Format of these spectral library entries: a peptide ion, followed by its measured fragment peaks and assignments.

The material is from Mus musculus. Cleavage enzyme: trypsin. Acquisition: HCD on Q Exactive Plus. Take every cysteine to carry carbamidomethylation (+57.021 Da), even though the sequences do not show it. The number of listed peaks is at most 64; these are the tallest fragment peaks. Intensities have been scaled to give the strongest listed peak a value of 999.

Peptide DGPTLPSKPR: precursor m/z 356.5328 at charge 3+
(110.07; 999)
(482.31; 855)
(147.11; 555)
(201.12; 521)
(86.10; 484) imm. L/I
(129.10; 474)
(241.66; 447)
(84.08; 394) imm. K-NH3
(120.08; 380)
(584.35; 342) y5
(385.25; 305)
(292.68; 292) y5++
(130.09; 275)
(183.15; 270)
(211.14; 250)
(575.35; 248)
(175.12; 233) y1
(229.12; 224)
(244.17; 215)
(282.18; 186)
(207.11; 184)
(272.17; 170) y2
(294.18; 170)
(169.10; 154)
(187.14; 146)
(260.20; 141)
(102.06; 132)
(476.28; 131)
(84.04; 111)
(235.12; 106)
(143.12; 105)
(88.04; 103) a1
(299.18; 99) y8+++
(419.24; 98)
(145.06; 98) a2
(136.08; 94)
(288.14; 92)
(181.10; 88)
(183.11; 83)
(249.18; 82)
(373.21; 76)
(187.11; 76)
(465.28; 72)
(487.30; 65) y4
(127.05; 65)
(171.11; 65)
(199.11; 59)
(85.04; 59)
(347.16; 59)
(215.14; 59)
(159.11; 54)
(429.25; 54)
(478.31; 54)
(288.18; 52)
(173.06; 50) b2
(127.09; 50)
(224.10; 50)
(286.01; 48)
(229.15; 46)
(141.10; 46)
(226.12; 45)
(138.05; 45)
(283.18; 44)
(697.44; 44) y6
Certainty: almost certain, 99%

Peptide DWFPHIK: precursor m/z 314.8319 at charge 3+
(120.08; 999) imm. F
(133.06; 799)
(91.05; 550)
(494.31; 422) y4
(235.12; 416)
(88.04; 404) a1
(86.10; 375) imm. L/I
(70.07; 360) imm. P
(274.12; 316) a2
(97.06; 299)
(130.06; 296)
(149.02; 255)
(84.08; 242) imm. K-NH3
(101.06; 233)
(110.07; 214) imm. H
(143.04; 214)
(397.25; 200) y3
(132.08; 187)
(247.66; 184) y4++
(199.09; 183)
(159.09; 161) imm. W
(147.11; 146) y1
(170.06; 145)
(129.10; 144) y1-H2O
(251.15; 141)
(123.08; 141)
(111.08; 132)
(99.04; 128)
(72.08; 124)
(260.19; 123) y2
(334.18; 115)
(66.39; 107)
(321.19; 106) y5++
(130.09; 103) y1-NH3
(225.06; 100)
(223.15; 95)
(129.05; 93)
(109.06; 91)
(149.06; 90)
(303.15; 89)
(187.09; 84)
(95.09; 83)
(111.04; 76)
(137.10; 74)
(166.06; 72)
(269.01; 70)
(139.07; 68)
(113.06; 67)
(136.07; 66)
(251.13; 64)
(115.08; 62)
(239.08; 62)
(97.73; 61)
(348.20; 60) int. PHI
(169.08; 60)
(161.09; 58)
(151.07; 55)
(69.07; 55)
(297.17; 53)
(279.12; 53)
(297.13; 51)
(284.10; 51) b2-H2O
(209.12; 50)
(386.15; 50)
Certainty: almost certain, 99%

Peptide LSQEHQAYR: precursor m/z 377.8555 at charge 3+
(86.10; 999) imm. L/I
(120.08; 393)
(537.28; 314) y4
(110.07; 302) imm. H
(509.74; 276) y8++
(674.34; 276) y5
(175.12; 247) y1
(803.38; 241) y6
(129.10; 195)
(515.75; 195)
(409.22; 189) y3
(105.07; 186)
(337.67; 180) y5++
(84.08; 167)
(457.71; 164) y7-NH3++
(216.10; 163) int. SQ
(84.05; 140) imm. E-H2O
(338.18; 107) y2
(136.08; 105) imm. Y
(584.34; 104)
(457.22; 104) y7-H2O++
(483.21; 96)
(173.13; 93) a2
(102.06; 90) imm. E
(520.25; 86)
(507.24; 86)
(147.11; 85)
(393.19; 72) y6-H2O++
(547.28; 69)
(101.07; 66) imm. Q
(506.74; 61)
(270.65; 60)
(130.09; 56)
(158.09; 55) y1-NH3
(249.10; 54) int. EH-H2O
(199.07; 53)
(418.23; 52)
(487.29; 51)
(181.06; 50)
(519.24; 46)
(112.09; 45) imm. R-NH3
(501.23; 45) y8-NH3++
(267.11; 45) int. EH
(607.26; 45)
(342.68; 44)
(165.10; 43)
(500.74; 40) y8-H2O++
(209.11; 40)
(449.20; 40)
(268.14; 39)
(292.67; 38)
(746.33; 37)
(535.29; 36)
(226.12; 36)
(395.17; 35) int. QEH
(166.06; 34)
(212.10; 33)
(320.15; 33)
(448.21; 32)
(221.10; 32)
(235.12; 32)
(471.71; 32)
(451.72; 31)
(785.37; 31) y6-H2O
Certainty: almost certain, 99%

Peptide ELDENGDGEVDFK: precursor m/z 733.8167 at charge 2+
(316.11; 999)
(387.15; 641)
(215.14; 533) a2
(981.47; 516)
(847.46; 410)
(1010.52; 386)
(245.08; 365)
(294.18; 361) y2
(1080.54; 330)
(227.07; 293)
(256.17; 293)
(197.13; 290)
(866.40; 290) y8
(120.08; 271) imm. F
(694.34; 268) y6
(661.36; 266)
(147.11; 256) y1
(185.13; 256)
(129.10; 255) y1-H2O
(409.21; 253) y3
(349.21; 231)
(980.43; 218) y9
(201.12; 217)
(225.12; 216) b2-H2O
(288.12; 211)
(860.42; 201)
(175.12; 180)
(1224.50; 172) y11
(1139.59; 169)
(508.28; 163) y4
(340.15; 150) b3-H2O
(102.06; 150) a1
(1138.59; 148)
(130.09; 146) y1-NH3
(1090.50; 144)
(101.07; 143)
(217.08; 140)
(157.13; 137)
(760.43; 132)
(725.83; 132)
(809.36; 130) y7
(989.46; 121)
(963.43; 118)
(560.32; 117)
(1151.57; 115)
(136.08; 112)
(200.10; 106)
(678.36; 100)
(676.83; 96)
(731.37; 95)
(110.07; 95)
(243.13; 94) b2
(183.11; 91)
(462.29; 89)
(261.16; 87)
(849.46; 86)
(143.08; 84)
(248.16; 83)
(275.17; 81)
(486.22; 81)
(258.11; 79)
(1240.56; 78)
(173.13; 78)
(1209.62; 77)
Certainty: almost certain, 99%

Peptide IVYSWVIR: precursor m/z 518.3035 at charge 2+
(86.10; 999) imm. L/I
(823.44; 553) y6
(185.16; 449) a2
(136.08; 283) imm. Y
(72.08; 251) imm. V
(120.08; 226)
(660.38; 205) y5
(129.10; 168)
(175.12; 156) y1
(213.16; 151) b2
(207.11; 104)
(84.08; 98)
(922.51; 88) y7
(147.11; 78)
(573.35; 78) y4
(84.04; 76)
(159.09; 71) imm. W
(299.06; 68)
(110.07; 56)
(219.11; 52)
(288.20; 44) y2
(201.12; 42)
(187.14; 42)
(74.06; 42)
(187.11; 41)
(130.09; 41)
(102.06; 39)
(757.43; 38)
(101.07; 37)
(267.12; 37)
(157.13; 35)
(173.13; 35)
(130.06; 33)
(387.27; 33) y3
(203.12; 31)
(263.14; 30) int. VY
(379.22; 30)
(199.18; 30)
(271.17; 29) y2-NH3
(91.50; 29)
(104.05; 29)
(87.06; 27)
(155.08; 26)
(143.12; 26)
(158.09; 26) y1-NH3
(805.44; 25) y6-H2O
(185.13; 25)
(432.74; 24)
(215.14; 24)
(419.17; 24)
(231.11; 23)
(233.16; 23)
(260.20; 23)
(394.12; 22)
(234.14; 22)
(88.04; 21)
(116.07; 21)
(141.10; 21)
(251.10; 21)
(806.43; 21)
(389.18; 20)
(276.17; 20)
(261.16; 20)
(249.12; 20)
Certainty: almost certain, 99%